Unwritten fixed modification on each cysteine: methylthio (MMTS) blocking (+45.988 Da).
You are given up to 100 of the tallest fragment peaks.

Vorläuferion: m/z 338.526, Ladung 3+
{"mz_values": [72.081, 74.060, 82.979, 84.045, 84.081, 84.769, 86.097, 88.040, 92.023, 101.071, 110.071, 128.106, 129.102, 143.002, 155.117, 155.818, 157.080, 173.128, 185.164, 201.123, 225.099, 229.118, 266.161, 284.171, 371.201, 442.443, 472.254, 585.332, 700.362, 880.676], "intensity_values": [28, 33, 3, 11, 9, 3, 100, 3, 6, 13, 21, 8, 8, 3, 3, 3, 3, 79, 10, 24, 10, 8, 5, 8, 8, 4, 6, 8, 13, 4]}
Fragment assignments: immonium L/I 86.097 | a2 173.128 | y1²⁺ 74.060 | immonium V 72.081 | b2 201.123 | immonium H 110.071 | y6 700.362 | internal SH 225.099 | immonium K-NH3 84.081 | y1-H2O 129.102 | y3 371.201 | internal ID 229.118 | y2 284.171 | y5 585.332 | y4 472.254 | y2-H2O 266.161 | immonium D 88.040
First choice: TVIDITSHK (firm)
Modified residues: none
Elemental formula: C44H76N12O15
Share of listed intensity explained: 83%
Bond coverage: 7 of 8
Protein: Paramyosin, long form (LOC103508718, A0A3Q0IRX6)
Neutral mass: 1012.556 Da
Order not fixed by the main ion series: T1-V2

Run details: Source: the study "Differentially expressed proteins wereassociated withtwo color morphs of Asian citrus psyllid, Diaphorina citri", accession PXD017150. This one is from Diaphorina citri. Cleaved with trypsin. The mass spectrometer was Q Exactive.